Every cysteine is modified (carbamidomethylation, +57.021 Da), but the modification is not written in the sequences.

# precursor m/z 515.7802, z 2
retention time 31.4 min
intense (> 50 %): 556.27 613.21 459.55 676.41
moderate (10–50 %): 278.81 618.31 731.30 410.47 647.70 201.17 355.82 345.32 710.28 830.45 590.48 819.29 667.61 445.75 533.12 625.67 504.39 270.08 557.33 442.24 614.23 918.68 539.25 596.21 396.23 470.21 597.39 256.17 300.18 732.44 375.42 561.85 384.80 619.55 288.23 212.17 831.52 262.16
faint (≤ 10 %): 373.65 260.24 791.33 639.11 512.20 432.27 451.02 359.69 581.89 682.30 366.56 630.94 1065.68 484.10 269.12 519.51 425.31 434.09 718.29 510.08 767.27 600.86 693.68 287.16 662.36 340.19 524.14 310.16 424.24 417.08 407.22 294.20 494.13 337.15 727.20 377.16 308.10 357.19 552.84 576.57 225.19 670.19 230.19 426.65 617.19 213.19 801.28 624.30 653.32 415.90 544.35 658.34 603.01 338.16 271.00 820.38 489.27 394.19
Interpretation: AEVLNELSR
Probability: 0.90
Other possibilities: none
Mods: none
Molecular formula: C43H75N13O16
Calculated mass: 1029.5455 Da
Intensity explained: 15%
Bond coverage: 6 of 8
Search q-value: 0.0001
Taxon: Bacillus subtilis
Observed mass: 1029.546 Da
Order taken from the database: A1-E2, S8-R9
Fragment matches: 201.17 b2; 262.16 y2; 300.18 b3; 375.42 y3; 504.39 y4; 618.31 y5; 731.30 y6; 732.44 y6 13C; 830.45 y7; 831.52 y7 13C

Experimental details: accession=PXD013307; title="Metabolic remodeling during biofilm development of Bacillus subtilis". The sample analysed here came from Bacillus subtilis subsp. subtilis NCIB 3610 = ATCC 6051 = DSM 10. Sample details: strain: NCIB 3610; material: pellicle biofilm cells; time: 32 h. Enzyme used for proteolysis: trypsin. The peptide ions were fragmented by HCD. Fragment tolerance: 0.5 m/z.